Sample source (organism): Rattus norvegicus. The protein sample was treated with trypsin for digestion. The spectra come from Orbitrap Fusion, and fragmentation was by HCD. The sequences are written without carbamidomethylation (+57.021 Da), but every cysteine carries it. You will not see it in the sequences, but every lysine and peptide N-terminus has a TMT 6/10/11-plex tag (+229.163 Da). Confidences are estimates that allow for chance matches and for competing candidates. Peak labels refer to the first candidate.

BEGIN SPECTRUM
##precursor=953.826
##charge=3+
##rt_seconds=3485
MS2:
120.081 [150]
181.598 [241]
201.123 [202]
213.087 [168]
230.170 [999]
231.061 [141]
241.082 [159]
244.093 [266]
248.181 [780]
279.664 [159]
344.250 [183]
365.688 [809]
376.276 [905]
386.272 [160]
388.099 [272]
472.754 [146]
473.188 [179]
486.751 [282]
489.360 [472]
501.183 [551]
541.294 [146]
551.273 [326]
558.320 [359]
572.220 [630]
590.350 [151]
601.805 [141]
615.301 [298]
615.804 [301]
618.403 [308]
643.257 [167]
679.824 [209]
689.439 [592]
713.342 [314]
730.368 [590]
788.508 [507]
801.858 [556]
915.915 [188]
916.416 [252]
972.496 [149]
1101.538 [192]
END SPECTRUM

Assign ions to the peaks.
376.276,y_1 +K
489.360,y_2 +I
618.403,y_3 +E
689.439,y_4 +A
788.508,y_5 +V
386.272,b_1 +R
558.320,b_3 +GD
279.664,b_3++
730.368,b_5 +GD
365.688,b_5++
972.496,b_7 +LE
486.751,b_7++
1101.538,b_8 +E
551.273,b_8++
615.301,b_9++ +Q
679.824,b_10++ +E
801.858,b_12++ +ED
915.915,b_14++ +ID
541.294,b_3-NH3
713.342,b_5-NH3
244.093,int. DQ
473.188,int. EDID
230.170,cleaved tag
615.804,b_9++ isotope
916.416,b_14++ isotope

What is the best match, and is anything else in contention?
RGDGDLEEQEEDIDQIVAEIK - near certain

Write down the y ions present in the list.
y1, y2, y3, y4 and y5.

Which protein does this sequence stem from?
Amyloid-beta A4 precursor protein-binding family A member 2 (Apba2, O35431), residues 215 to 235.

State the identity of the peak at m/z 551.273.
m/z 551.273 is due to b_8++, that is, the first 8 residues (RGDGDLEE), charge 2+.

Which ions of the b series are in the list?
b1, b3, b5, b7, b8, b9, b10, b12 and b14.